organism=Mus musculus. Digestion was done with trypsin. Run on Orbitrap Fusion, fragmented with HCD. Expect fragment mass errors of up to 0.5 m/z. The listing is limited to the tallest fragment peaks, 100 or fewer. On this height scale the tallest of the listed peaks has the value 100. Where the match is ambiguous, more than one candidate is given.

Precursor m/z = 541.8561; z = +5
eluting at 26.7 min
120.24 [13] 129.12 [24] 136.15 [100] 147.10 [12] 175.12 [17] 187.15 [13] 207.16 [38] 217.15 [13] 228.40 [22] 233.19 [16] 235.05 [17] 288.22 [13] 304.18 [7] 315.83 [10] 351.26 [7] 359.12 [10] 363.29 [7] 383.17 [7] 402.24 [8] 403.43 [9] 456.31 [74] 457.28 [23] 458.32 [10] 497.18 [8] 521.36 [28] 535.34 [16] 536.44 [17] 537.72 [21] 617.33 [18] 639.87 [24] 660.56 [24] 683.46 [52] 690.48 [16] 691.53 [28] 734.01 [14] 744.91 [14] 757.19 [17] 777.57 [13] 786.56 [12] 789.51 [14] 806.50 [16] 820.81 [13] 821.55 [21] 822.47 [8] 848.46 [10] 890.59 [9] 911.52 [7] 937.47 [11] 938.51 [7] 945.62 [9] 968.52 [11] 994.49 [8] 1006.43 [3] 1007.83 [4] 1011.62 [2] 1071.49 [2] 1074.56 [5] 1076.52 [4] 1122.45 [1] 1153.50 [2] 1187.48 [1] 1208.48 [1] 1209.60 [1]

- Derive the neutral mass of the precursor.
  The expression (m/z − 1.00728) × 5 evaluates to 2704.244 Da.

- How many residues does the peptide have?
  26 residues long.

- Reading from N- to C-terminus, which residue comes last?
  Arginine, written R.

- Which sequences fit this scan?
  YADSSGRNTLSSFSSAHMGGHVPSPR (confidence 99%)

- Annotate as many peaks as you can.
  120.24 (F immonium); 136.15 (Y immonium); 175.12 (y1+); 207.16 (a2+); 217.15 (b2-H2O+); 235.05 (b2+); 359.12 (y3+); 456.31 (y4+); 457.28 (y4+ M+1); 660.56 (y13++); 734.01 (y14++); 757.19 (y22+++); 777.57 (y15++); 789.51 (y8-NH3+); 806.50 (y8+); 820.81 (y16++); 848.46 (y25+++); 937.47 (y9+); 938.51 (y9+ M+1); 1007.83 (b20++); 1074.56 (y10+)